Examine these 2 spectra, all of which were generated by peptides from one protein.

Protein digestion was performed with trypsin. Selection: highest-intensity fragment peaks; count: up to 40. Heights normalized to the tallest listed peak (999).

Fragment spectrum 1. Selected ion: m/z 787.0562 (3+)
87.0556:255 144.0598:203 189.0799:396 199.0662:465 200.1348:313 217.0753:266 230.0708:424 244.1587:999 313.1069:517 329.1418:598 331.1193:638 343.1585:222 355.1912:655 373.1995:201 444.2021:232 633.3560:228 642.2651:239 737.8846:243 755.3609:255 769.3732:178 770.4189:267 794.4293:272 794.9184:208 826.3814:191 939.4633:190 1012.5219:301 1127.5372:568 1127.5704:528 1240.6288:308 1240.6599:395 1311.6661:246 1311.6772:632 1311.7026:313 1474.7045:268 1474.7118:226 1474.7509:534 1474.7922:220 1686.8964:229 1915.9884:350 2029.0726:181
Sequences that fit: {"DTNLNDVLYAIDNQHFIEPK": "very strong, 99%"}
Identified fragments:
| m/z | ion |
|---|---|
| 87.06 | imm N |
| 331.12 | b3 |
| 343.16 | int(LND) |
| 355.19 | y3-H2O |
| 444.20 | b4 |
| 633.36 | y5 |
| 737.88 | y12++ |
| 770.42 | y6 |
| 1012.52 | y8 |
| 1127.54 | y9 |
| 1240.63 | y10 |
| 1311.67 | y11 |
| 1474.75 | y12 |
| 1686.90 | y14 |
| 1915.99 | y16 |
| 2029.07 | y17 |

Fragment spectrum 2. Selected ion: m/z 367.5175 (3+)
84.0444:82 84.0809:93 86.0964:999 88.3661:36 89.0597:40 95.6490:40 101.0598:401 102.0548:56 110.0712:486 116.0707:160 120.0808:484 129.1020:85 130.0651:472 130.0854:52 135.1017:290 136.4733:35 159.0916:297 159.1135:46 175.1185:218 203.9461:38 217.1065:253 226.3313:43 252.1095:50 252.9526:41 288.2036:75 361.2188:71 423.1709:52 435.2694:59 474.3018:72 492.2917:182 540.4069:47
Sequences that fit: {"HNGNWGFLR": "very strong, 99%"}
Identified fragments:
| m/z | ion |
|---|---|
| 86.10 | imm L/I |
| 110.07 | imm H |
| 120.08 | imm F |
| 159.09 | imm W |
| 175.12 | y1 |
| 252.11 | b2 |
| 288.20 | y2 |
| 423.17 | b4 |
| 435.27 | y3 |
| 492.29 | y4 |

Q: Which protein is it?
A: Serine/threonine-protein kinase CtkA (ctkA, Q9ZKJ5, Helicobacter pylori).

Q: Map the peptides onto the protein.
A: DTNLNDVLYAIDNQHFIEPK (116-135), HNGNWGFLR (157-165).

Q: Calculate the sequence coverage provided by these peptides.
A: They account for 29 of the protein's 325 residues (9%).